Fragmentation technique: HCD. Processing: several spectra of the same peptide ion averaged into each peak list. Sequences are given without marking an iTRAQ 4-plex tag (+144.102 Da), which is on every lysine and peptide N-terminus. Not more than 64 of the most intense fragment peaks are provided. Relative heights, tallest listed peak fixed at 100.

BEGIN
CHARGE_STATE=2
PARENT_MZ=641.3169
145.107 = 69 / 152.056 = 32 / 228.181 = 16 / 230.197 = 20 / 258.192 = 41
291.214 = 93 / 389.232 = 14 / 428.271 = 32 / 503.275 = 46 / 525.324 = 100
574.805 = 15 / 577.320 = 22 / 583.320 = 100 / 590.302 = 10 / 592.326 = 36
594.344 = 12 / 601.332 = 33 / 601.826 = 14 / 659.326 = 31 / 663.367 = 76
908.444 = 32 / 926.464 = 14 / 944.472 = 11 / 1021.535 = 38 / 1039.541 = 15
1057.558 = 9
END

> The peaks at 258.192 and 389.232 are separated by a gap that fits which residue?
Spacing 131.040 -> methionine (M), residue mass 131.040.

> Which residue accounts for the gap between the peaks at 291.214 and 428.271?
Here the gap is 137.057, a match for histidine (H) with its residue mass of 137.059.

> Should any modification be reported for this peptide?
Yes, the peptide bears phosphorylation on S5.

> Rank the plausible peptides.
IMNSS[Phospho]PHK
Confidence in the match: 98%

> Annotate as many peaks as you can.
145.107	intact tag
230.197	a1
258.192	b1
291.214	y1
389.232	b2
428.271	y2
503.275	b3
525.324	y3
590.302	b4
592.326	p-H3PO4++
594.344	y4-H3PO4
659.326	b5-H3PO4
926.464	y7-H3PO4

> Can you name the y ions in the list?
y1, y2 and y3.